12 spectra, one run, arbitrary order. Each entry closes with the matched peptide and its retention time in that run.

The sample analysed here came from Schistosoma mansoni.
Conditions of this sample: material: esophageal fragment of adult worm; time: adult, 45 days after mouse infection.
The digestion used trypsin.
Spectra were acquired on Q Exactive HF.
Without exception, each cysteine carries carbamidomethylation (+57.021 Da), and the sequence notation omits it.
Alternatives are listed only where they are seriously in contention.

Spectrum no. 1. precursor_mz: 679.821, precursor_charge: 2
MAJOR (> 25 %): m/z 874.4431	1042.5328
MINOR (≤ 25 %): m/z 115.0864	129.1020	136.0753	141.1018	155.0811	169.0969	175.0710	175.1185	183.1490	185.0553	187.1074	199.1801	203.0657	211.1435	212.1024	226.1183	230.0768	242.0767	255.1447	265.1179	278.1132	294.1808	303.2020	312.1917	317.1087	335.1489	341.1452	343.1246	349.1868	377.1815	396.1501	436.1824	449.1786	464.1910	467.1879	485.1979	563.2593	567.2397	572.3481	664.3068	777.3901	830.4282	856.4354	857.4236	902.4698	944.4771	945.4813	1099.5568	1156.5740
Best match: DSGGPAPLTVECR
Assignment confidence: very high, 99%
Fragment matches: 874.4431 = y7+; 1042.5328 = y9+; 664.3068 = y5+; 945.4813 = y8+; 777.3901 = y6+; 335.1489 = y2+; 563.2593 = y4+; 1156.5740 = y11+; 183.1490 = int PL-CO; 464.1910 = y3+; 212.1024 = int GGP; 141.1018 = int PA-CO; 242.0767 = b3-H2O+; 317.1087 = b4+; 155.0811 = int GP; 857.4236 = y7-NH3+; 169.0969 = int PA; 175.1185 = y1+; 856.4354 = y7-H2O+; 467.1879 = b6-H2O+; 226.1183 = int GPA; 1099.5568 = y10+; 312.1917 = int PLT; 485.1979 = b6+; 211.1435 = int PL; 175.0710 = a2+; 396.1501 = b5-H2O+; 185.0553 = b2-H2O+; 294.1808 = int PLT-H2O; 203.0657 = b2+
RT: 39.7 min

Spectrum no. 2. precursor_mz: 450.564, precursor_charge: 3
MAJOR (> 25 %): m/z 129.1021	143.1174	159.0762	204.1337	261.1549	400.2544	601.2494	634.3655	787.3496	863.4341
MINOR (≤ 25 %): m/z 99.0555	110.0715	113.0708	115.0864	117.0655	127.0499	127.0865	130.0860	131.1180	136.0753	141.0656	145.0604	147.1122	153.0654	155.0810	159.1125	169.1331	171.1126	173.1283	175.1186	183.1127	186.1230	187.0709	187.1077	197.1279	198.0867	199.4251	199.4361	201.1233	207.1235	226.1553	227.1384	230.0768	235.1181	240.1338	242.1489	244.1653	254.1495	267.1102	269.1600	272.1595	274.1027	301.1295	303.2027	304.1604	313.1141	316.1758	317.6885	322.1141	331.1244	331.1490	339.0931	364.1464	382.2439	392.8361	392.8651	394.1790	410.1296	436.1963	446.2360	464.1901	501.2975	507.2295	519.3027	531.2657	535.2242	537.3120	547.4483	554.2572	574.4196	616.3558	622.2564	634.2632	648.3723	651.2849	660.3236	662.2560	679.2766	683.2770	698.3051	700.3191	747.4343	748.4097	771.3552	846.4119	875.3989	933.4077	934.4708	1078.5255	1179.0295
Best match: TGIGSADNPHPVGK
Assignment confidence: very high, 99%
Fragment matches: 400.2544 = y4+; 634.3655 = y6+; 204.1337 = y2+; 159.0762 = b2+; 863.4341 = y8+; 143.1174 = int GI-CO; 129.1021 = y1-H2O+; 464.1901 = int DNPH; 1078.5255 = y11+; 235.1181 = int PH; 110.0715 = imm. H; 537.3120 = y5+; 934.4708 = y9+; 207.1235 = int PH-CO; 145.0604 = int GS; 748.4097 = y7+; 171.1126 = int GI; 147.1122 = y1+; 846.4119 = y8-NH3+; 130.0860 = y1-NH3+; 169.1331 = int PV-CO; 197.1279 = int PV; 186.1230 = y2-H2O+; 117.0655 = int GS-CO; 382.2439 = y4-H2O+; 254.1495 = b3-H2O+; 272.1595 = b3+; 303.2027 = y3+; 331.1244 = int GSAD; 244.1653 = a3+; 187.1077 = y2-NH3+; 274.1027 = int SAD; 933.4077 = b10-NH3+; 317.6885 = y6++; 127.0499 = int GS-H2O; 230.0768 = int DN; 698.3051 = b8-H2O+; 269.1600 = y5++; 187.0709 = int AD; 141.0656 = b2-H2O+
RT: 24.0 min

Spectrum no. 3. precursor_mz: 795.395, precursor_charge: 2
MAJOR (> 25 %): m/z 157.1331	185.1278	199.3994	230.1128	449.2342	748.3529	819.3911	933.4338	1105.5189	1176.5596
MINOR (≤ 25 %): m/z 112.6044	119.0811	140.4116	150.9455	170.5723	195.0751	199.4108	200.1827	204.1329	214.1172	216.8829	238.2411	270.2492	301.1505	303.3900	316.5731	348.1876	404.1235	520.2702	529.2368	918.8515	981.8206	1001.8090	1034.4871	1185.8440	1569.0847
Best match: AITQAATNANNATGSGK
Assignment confidence: very high, 99%
Fragment matches: 1105.5189 = y12+; 230.1128 = int TQ; 157.1331 = a2+; 819.3911 = y9+; 933.4338 = y10+; 449.2342 = y5+; 1176.5596 = y13+; 185.1278 = b2+; 748.3529 = y8+; 1034.4871 = y11+; 301.1505 = int TQA; 520.2702 = y6+; 348.1876 = y4+; 204.1329 = y2+
RT: 23.3 min

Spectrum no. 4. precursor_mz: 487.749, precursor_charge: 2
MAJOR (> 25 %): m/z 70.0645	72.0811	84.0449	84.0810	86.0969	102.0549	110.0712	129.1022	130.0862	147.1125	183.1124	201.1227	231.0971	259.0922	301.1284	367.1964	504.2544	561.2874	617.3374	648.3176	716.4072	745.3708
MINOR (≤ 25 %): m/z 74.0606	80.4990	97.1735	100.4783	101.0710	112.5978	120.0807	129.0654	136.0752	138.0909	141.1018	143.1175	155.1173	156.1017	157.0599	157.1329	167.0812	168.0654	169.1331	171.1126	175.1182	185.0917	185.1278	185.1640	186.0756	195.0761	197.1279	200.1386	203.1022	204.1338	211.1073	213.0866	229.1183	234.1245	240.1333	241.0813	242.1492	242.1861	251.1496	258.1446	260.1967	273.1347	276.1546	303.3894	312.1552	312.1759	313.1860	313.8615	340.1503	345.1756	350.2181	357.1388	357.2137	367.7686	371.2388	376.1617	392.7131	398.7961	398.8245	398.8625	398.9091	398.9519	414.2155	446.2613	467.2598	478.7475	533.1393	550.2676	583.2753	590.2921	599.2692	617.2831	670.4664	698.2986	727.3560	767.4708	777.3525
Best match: EEVLHYGK
Assignment confidence: very high, 99%
Fragment matches: 86.0969 = imm. L/I; 72.0811 = imm. V; 367.1964 = y3+; 129.1022 = y1-H2O+; 504.2544 = y4+; 84.0810 = imm. K-NH3; 201.1227 = int EV-CO; 110.0712 = imm. H; 147.1125 = y1+; 617.3374 = y5+; 102.0549 = a1+; 84.0449 = imm. E-H2O; 716.4072 = y6+; 301.1284 = int HY; 130.0862 = y1-NH3+; 231.0971 = a2+; 259.0922 = b2+; 204.1338 = y2+; 590.2921 = b5-H2O+; 350.2181 = int VLH; 414.2155 = int LHY; 251.1496 = int LH; 241.0813 = b2-H2O+; 273.1347 = int HY-CO; 211.1073 = int EV-H2O; 229.1183 = int EV; 340.1503 = b3-H2O+; 136.0752 = imm. Y; 478.7475 = precursor-H2O++
RT: 25.9 min

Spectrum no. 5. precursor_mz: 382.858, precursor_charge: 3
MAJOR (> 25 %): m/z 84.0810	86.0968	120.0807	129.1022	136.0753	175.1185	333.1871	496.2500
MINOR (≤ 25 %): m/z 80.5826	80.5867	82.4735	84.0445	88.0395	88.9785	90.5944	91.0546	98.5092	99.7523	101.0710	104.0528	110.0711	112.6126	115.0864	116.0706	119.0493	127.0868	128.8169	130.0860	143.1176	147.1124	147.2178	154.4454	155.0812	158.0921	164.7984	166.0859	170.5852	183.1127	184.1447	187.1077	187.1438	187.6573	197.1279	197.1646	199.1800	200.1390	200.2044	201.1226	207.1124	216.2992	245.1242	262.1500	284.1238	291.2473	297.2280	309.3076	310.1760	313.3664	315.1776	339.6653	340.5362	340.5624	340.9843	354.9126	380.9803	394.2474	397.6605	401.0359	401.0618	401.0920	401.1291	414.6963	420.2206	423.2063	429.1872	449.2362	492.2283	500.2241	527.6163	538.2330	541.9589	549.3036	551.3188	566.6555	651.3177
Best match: KMYDLYASR
Assignment confidence: very high, 99%
Fragment matches: 136.0753 = imm. Y; 86.0968 = imm. L/I; 333.1871 = y3+; 84.0810 = imm. K-NH3; 496.2500 = y4+; 175.1185 = y1+; 262.1500 = y2+; 538.2330 = b4+; 651.3177 = b5+; 158.0921 = y1-NH3+; 423.2063 = b3+; 315.1776 = y3-H2O+; 245.1242 = y2-NH3+; 88.0395 = imm. D; 104.0528 = imm. M
RT: 35.6 min

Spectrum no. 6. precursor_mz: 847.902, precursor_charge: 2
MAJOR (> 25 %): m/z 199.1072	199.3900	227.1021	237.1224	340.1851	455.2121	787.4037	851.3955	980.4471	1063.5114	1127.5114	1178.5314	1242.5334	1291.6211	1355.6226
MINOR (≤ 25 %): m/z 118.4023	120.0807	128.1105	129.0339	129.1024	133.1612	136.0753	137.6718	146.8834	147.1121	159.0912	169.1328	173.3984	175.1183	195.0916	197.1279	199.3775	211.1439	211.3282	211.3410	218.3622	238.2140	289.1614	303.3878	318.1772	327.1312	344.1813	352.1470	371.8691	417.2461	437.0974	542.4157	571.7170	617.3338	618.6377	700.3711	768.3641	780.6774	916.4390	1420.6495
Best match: IPELDFESM[+15.9949]GGTLGGR
Assignment confidence: very high, 99%
Fragment matches: 1178.5314 = y12-CH4SO+; 787.4037 = y9-CH4SO+; 1063.5114 = y11-CH4SO+; 340.1851 = b3+; 455.2121 = int PELD; 1291.6211 = y13-CH4SO+; 851.3955 = y9+; 1355.6226 = y13+; 1242.5334 = y12+; 1127.5114 = y11+; 980.4471 = y10+; 916.4390 = y10-CH4SO+; 617.3338 = y7+; 211.1439 = b2+; 120.0807 = imm. F; 700.3711 = y8-CH4SO+; 289.1614 = y3+; 175.1183 = y1+
RT: 59.0 min

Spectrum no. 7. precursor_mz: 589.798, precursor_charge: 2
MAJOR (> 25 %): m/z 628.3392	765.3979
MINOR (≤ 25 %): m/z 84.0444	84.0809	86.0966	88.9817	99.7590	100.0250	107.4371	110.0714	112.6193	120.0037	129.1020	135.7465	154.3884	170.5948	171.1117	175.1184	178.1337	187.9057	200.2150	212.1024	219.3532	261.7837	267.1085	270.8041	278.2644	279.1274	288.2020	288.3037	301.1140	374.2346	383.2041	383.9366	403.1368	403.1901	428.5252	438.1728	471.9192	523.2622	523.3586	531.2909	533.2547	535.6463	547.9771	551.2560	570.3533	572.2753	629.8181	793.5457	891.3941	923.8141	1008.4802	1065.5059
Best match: IGGGEHPNEIR
Assignment confidence: very high, 99%
Fragment matches: 628.3392 = y5+; 765.3979 = y6+; 86.0966 = imm. L/I; 288.2020 = y2+; 1065.5059 = y10+; 533.2547 = y10++; 110.0714 = imm. H; 175.1184 = y1+; 523.2622 = a6+; 1008.4802 = y9+; 551.2560 = b6+; 891.3941 = b9+; 383.2041 = y6++; 267.1085 = int EH; 531.2909 = y4+; 301.1140 = int GGGE; 212.1024 = int PN; 171.1117 = b2+; 84.0444 = imm. E-H2O
RT: 22.7 min

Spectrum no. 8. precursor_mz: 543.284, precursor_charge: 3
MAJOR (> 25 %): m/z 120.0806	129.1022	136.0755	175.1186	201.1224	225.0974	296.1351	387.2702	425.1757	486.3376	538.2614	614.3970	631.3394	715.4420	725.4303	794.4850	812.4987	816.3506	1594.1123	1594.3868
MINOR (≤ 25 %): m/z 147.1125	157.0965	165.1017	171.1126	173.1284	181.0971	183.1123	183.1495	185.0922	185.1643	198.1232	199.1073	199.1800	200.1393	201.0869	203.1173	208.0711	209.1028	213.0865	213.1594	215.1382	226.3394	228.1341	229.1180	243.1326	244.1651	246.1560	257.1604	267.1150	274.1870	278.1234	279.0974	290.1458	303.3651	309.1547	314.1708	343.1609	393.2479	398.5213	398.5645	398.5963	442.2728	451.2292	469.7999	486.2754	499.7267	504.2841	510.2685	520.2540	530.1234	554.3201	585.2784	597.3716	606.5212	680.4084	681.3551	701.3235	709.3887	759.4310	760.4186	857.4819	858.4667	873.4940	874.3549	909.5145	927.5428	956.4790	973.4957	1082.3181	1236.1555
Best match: SHAELYDPTQVIVR
Assignment confidence: very high, 99%
Fragment matches: 614.3970 = y5+; 136.0755 = imm. Y; 816.3506 = b7+; 225.0974 = b2+; 486.3376 = y4+; 794.4850 = y7-H2O+; 538.2614 = b5+; 425.1757 = b4+; 175.1186 = y1+; 812.4987 = y7+; 387.2702 = y3+; 715.4420 = y6+; 296.1351 = b3+; 185.1643 = int VI-CO; 213.1594 = int VI; 701.3235 = b6+; 597.3716 = y5-NH3+; 279.0974 = int YD; 228.1341 = int QV; 314.1708 = int AEL; 909.5145 = y8-H2O+; 171.1126 = int PT-CO; 201.0869 = int AE; 520.2540 = b5-H2O+; 209.1028 = int HA; 274.1870 = y2+; 257.1604 = y2-NH3+; 199.1073 = int PT; 451.2292 = int HAEL; 185.0922 = int DP-CO; 215.1382 = int EL-CO; 510.2685 = a5+; 181.0971 = int PT-H2O; 200.1393 = int QV-CO; 278.1234 = b3-H2O+; 213.0865 = int DP; 243.1326 = int EL
Looks chimeric with: IDNILIDDR, 2+, precursor 543.79. Ions: 229.1180 = b2+; 290.1458 = y2+; 343.1609 = b3+; 631.3394 = y5+; 858.4667 = y7+; 973.4957 = y8+
RT: 49.1 min

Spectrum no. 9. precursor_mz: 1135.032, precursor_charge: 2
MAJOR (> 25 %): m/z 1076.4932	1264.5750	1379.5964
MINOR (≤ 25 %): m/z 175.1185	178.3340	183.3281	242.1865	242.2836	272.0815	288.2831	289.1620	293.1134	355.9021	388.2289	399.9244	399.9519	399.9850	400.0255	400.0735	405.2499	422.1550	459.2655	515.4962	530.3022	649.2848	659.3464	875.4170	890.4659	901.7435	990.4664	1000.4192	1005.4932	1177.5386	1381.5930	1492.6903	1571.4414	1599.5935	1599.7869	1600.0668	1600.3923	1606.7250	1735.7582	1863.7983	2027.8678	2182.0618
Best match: LKYEENLDSTSNSEEAAVNR
Assignment confidence: very high, 99%
Fragment matches: 1379.5964 = y13+; 1264.5750 = y12+; 1076.4932 = y10+; 1492.6903 = y14+; 875.4170 = y8+; 1606.7250 = y15+; 1735.7582 = y16+; 530.3022 = y5+; 242.1865 = b2+; 659.3464 = y6+; 459.2655 = y4+; 1863.7983 = b17-H2O+; 405.2499 = b3+; 1177.5386 = y11+; 2027.8678 = y18+; 388.2289 = y3+; 1005.4932 = b8+; 289.1620 = y2+; 890.4659 = b7+; 175.1185 = y1+; 422.1550 = int YEE; 293.1134 = int YE
RT: 37.3 min

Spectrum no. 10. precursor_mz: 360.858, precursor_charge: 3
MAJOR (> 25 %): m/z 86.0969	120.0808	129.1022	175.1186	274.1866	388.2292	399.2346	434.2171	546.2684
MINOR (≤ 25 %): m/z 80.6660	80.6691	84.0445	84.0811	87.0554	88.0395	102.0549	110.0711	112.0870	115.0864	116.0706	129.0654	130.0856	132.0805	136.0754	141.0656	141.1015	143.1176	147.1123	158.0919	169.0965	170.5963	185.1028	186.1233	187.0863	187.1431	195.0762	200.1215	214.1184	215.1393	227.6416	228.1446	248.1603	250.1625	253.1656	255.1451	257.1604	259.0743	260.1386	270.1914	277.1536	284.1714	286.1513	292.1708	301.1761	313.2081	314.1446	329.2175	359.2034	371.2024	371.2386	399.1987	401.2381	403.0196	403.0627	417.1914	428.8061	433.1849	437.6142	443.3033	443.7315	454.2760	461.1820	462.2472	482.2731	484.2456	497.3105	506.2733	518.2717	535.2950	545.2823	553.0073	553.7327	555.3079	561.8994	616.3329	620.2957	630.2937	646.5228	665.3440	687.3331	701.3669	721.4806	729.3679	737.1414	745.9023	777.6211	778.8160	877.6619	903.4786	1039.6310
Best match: IREM[+15.9949]FNVR
Assignment confidence: very high, 99%
Fragment matches: 86.0969 = imm. L/I; 120.0808 = imm. F; 175.1186 = y1+; 388.2292 = y3+; 399.2346 = b3+; 274.1866 = y2+; 546.2684 = b4+; 535.2950 = y4+; 253.1656 = b2-NH3+; 186.1233 = int NV-CO; 903.4786 = y7-CH4SO+; 270.1914 = b2+; 371.2024 = y3-NH3+; 371.2386 = a3+; 112.0870 = imm. R-NH3; 158.0919 = y1-NH3+; 84.0445 = imm. E-H2O; 102.0549 = imm. E; 482.2731 = b4-CH4SO+; 87.0554 = imm. N; 433.1849 = int REM[+15.9949]; 286.1513 = int RE; 214.1184 = int NV; 257.1604 = y2-NH3+; 518.2717 = y4-NH3+; 484.2456 = y7++; 200.1215 = b3++
RT: 29.1 min

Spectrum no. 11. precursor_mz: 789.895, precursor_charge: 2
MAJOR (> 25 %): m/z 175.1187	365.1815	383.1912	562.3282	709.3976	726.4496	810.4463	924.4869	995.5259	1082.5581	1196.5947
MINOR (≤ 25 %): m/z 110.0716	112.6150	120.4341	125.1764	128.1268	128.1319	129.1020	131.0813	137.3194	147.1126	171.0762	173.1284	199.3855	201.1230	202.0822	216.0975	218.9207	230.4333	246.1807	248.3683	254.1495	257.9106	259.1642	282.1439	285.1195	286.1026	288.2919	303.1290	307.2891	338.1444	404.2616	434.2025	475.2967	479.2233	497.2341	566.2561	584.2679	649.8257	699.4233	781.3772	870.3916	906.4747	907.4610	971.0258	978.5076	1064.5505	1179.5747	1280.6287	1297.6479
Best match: [-17.0265]-QAVTNSANTFSATKR
Assignment confidence: very high, 99%
Fragment matches: 924.4869 = y8+; 995.5259 = y9+; 1082.5581 = y10+; 810.4463 = y7+; 1196.5947 = y11+; 709.3976 = y6+; 562.3282 = y5+; 383.1912 = b4+; 365.1815 = b4-H2O+; 175.1187 = y1+; 216.0975 = int TN; 282.1439 = b3+; 907.4610 = y8-NH3+; 1297.6479 = y12+; 566.2561 = b6-H2O+; 254.1495 = a3+; 1179.5747 = y11-NH3+; 584.2679 = b6+; 404.2616 = y3+; 303.1290 = int TNS; 1280.6287 = y12-NH3+; 475.2967 = y4+; 285.1195 = int TNS-H2O; 434.2025 = int ANTF; 497.2341 = b5+; 1064.5505 = y10-H2O+; 202.0822 = int NS; 781.3772 = precursor-NH3++; 201.1230 = int VT; 870.3916 = b9+; 978.5076 = y9-NH3+; 906.4747 = y8-H2O+; 479.2233 = b5-H2O+; 173.1284 = int VT-CO
RT: 35.0 min

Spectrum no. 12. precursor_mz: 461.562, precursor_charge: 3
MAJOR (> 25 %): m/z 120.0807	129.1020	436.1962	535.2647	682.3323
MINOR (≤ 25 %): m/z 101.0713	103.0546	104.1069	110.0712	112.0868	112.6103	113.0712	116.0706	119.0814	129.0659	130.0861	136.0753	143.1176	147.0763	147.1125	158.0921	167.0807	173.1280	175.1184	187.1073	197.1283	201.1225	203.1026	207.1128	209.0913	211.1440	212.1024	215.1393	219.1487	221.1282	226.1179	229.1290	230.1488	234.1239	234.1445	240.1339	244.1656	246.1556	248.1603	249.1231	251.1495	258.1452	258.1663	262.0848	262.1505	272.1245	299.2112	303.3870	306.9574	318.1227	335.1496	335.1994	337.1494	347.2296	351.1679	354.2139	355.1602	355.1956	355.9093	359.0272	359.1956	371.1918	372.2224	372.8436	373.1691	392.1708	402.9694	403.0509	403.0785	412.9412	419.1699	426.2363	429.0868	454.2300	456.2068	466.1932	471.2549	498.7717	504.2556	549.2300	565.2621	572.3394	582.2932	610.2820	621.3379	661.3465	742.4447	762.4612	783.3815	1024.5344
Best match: EKDVQTFVTCR
Assignment confidence: very high, 99%
Fragment matches: 535.2647 = y4+; 120.0807 = imm. F; 436.1962 = y3+; 682.3323 = y5+; 175.1184 = y1+; 783.3815 = y6+; 355.1602 = b3-H2O+; 454.2300 = b4-H2O+; 101.0713 = imm. Q; 240.1339 = b2-H2O+; 158.0921 = y1-NH3+; 221.1282 = int TF-CO; 335.1496 = y2+; 419.1699 = y3-NH3+; 318.1227 = y2-NH3+; 258.1452 = b2+; 173.1280 = int VT-CO; 201.1225 = int VT; 373.1691 = b3+; 230.1488 = a2+; 582.2932 = b5-H2O+; 249.1231 = int TF; 471.2549 = int KDVQ; 112.0868 = imm. R-NH3; 262.0848 = int TC
RT: 33.0 min